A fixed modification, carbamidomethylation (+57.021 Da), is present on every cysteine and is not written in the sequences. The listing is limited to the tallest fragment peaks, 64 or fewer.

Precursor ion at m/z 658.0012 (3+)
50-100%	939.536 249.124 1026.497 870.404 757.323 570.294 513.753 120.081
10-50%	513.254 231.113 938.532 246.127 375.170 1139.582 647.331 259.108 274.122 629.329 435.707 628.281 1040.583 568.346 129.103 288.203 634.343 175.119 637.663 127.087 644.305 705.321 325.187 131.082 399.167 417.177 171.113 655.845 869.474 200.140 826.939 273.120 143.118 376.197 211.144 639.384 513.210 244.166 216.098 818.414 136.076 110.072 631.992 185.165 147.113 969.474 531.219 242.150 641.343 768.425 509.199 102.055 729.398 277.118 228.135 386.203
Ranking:
1. [Carbamyl]-EFGTNIKLGVIEDHSNR (moderate)
2. EFGTNIK[Carbamyl]LGVIEDHSNR (very low)
Peak labels, taking the likeliest candidate:
| m/z | ion |
|---|---|
| 102.055 | imm E |
| 110.072 | imm H |
| 120.081 | imm F |
| 175.119 | y(1) |
| 273.120 | int(GTN) |
| 376.197 | y(3) |
| 386.203 | int(GTNI) |
| 435.707 | y(7)^2+ |
| 513.254 | y(4) |
| 513.753 | y(9)^2+ |
| 570.294 | y(10)^2+ |
| 628.281 | y(5) |
| 634.343 | y(11)^2+ |
| 705.321 | b(6) |
| 757.323 | y(6) |
| 826.939 | y(15)^2+ |
| 870.404 | y(7) |
| 969.474 | y(8) |
| 1026.497 | y(9) |
| 1139.582 | y(10) |

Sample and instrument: Sampled organism(s): Homo sapiens. Recorded for this sample: material: bladder tissue; method: LC-MS/MS, Q Exactive HF. The protease here was trypsin. MS/MS fragmentation: HCD.